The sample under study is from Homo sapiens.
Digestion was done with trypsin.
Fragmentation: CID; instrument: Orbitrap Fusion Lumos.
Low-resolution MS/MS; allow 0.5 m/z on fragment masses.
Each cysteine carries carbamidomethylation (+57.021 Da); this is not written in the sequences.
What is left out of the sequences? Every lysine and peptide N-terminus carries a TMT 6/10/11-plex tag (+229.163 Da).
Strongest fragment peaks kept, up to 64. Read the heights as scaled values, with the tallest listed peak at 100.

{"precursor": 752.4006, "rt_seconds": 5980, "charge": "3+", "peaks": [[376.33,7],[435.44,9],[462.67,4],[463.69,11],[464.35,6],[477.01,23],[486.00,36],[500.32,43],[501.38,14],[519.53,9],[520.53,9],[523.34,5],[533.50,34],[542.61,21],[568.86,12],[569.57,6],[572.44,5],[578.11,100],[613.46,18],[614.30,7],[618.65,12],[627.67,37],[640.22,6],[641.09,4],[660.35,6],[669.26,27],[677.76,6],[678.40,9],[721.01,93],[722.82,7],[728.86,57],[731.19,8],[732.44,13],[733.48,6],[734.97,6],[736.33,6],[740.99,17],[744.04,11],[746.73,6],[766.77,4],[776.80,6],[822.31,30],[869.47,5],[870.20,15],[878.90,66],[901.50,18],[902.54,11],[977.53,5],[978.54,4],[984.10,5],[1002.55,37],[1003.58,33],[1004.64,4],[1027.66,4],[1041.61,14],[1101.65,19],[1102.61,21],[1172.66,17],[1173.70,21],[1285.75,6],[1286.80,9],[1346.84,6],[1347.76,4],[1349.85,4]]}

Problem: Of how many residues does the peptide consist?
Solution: 17 residues in total.

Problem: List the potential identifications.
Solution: TQICHTLAVTCQLPIDR
Probability: 0.99
Close rivals: -

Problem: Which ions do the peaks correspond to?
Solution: 500.32 [y(4)], 613.46 [y(5)], 901.50 [y(7)], 1002.55 [y(8)], 1101.65 [y(9)], 1172.66 [y(10)], 1285.75 [y(11)], 572.44 [b(3)], 732.44 [b(4)], 869.47 [b(5)], 435.44 [b(5)(2+)], 486.00 [b(6)(2+)], 578.11 [b(8)(2+)], 627.67 [b(9)(2+)], 822.31 [b(12)(2+)], 878.90 [b(13)(2+)], 568.86 [b(8)-H2O(2+)], 542.61 [b(7)(2+) or y(9)-H2O(2+)], 501.38 [y(4) 13C], 614.30 [y(5) 13C], 733.48 [b(4) 13C], 902.54 [y(7) 13C]

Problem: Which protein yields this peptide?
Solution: DNA repair protein RAD51 homolog 1 (RAD51, Q06609), residues 134 to 150.

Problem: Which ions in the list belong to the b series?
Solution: b3, b4, b5, b6, b8, b9, b12 and b13.